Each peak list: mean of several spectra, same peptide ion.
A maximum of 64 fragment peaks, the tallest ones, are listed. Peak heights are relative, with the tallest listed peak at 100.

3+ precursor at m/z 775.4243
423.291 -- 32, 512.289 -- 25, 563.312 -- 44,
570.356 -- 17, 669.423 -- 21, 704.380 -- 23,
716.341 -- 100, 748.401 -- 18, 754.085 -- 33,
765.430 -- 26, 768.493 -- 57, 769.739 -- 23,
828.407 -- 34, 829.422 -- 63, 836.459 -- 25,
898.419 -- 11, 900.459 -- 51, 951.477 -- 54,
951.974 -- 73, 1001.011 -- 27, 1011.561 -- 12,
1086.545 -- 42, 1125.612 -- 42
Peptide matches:
1) LPIVFVVENNLWAIGM(+15.99)SHIR (secure)
PTMs: oxidation on M16 | Molecular formula: C108H170N28O27S | Theoretical neutral mass: 2323.2511 Da | Order not shown by the fragments: L1-I3, E8-N9, G15-M16, S17-R20
Ions assigned:
- b4, 423.291
- y4, 512.289
- b5, 570.356
- b6, 669.423
- y6, 716.341
- prec-CH4SO³⁺, 754.085
- y7-CH4SO, 765.430
- b7, 768.493
- prec-NH3³⁺, 769.739
- y14²⁺, 828.407
- y7, 829.422
- y8-CH4SO, 836.459
- y8, 900.459
- y16²⁺, 951.477
- y16²⁺ iso1, 951.974
- y17²⁺, 1001.011
- b9, 1011.561
- y9, 1086.545
- b10, 1125.612

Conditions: The material is from Zea mays. Fragmented by CID.